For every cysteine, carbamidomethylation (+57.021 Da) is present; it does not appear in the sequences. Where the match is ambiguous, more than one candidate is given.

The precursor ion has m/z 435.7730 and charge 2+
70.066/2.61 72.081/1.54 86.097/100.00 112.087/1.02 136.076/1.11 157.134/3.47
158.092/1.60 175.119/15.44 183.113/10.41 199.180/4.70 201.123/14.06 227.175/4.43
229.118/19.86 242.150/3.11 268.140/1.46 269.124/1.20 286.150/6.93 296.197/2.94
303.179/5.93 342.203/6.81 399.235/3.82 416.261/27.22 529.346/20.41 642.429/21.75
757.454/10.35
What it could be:
1. LDLLLQR (high)
PTMs: none; Theoretical neutral mass: 869.5335 Da; Matched intensity: 92%
Fragment annotation:
86.10	immonium L/I
112.09	immonium R-NH3
158.09	y1-NH3
175.12	y1
199.18	int(LL-CO)
201.12	a2
227.18	int(LL)
229.12	b2
242.15	int(LQ)
286.15	y2-NH3
303.18	y2
342.20	b3
399.24	y3-NH3
416.26	y3
529.35	y4
642.43	y5
757.45	y6

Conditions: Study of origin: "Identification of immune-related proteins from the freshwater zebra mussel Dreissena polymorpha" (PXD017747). The sample under study is from Dreissena polymorpha. Proteolytic enzyme: trypsin. Analysis was carried out on Q Exactive HF.